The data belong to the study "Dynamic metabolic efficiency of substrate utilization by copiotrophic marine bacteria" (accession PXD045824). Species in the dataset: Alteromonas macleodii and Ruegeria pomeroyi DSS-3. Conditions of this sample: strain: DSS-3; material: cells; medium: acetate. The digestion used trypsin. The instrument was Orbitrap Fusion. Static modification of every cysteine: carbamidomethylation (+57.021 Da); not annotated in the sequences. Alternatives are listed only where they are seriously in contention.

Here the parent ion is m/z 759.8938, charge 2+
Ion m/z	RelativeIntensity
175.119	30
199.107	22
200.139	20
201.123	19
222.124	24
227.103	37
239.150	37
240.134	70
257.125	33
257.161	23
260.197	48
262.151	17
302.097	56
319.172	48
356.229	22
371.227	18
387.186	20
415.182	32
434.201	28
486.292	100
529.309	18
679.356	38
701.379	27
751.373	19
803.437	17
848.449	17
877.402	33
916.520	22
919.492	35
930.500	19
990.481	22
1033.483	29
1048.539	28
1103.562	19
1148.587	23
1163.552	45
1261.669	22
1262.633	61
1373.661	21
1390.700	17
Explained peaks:
- internal-PE-CO, 199.107
- internal-PE, 227.103
- b2-H2O, 239.150
- b2-NH3, 240.134
- b2, 257.161
- y2, 260.197
- b3, 356.229
- y3-H2O, 371.227
- internal-VDEA, 415.182
- internal-AFTN, 434.201
- y4, 486.292
- y6, 701.379
- parent-NH3++, 751.373
- y7, 848.449
- y8, 919.492
- b9, 1033.483
- y9, 1048.539
- y10, 1163.552
- y11, 1262.633
- y12-NH3, 1373.661
- y12, 1390.700
Best hit: KQVDEAFTNPELK
Match confidence: 0.99
Molecular formula: C67H107N17O23; Explained intensity: 60%; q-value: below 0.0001; Source protein: Agmatinase (speB-3, Q5LQM1); Organism: Ruegeria pomeroyi; Neutral mass: 1517.773 Da; Residues the ladder does not order: T8-N9, P10-E11, L12-K13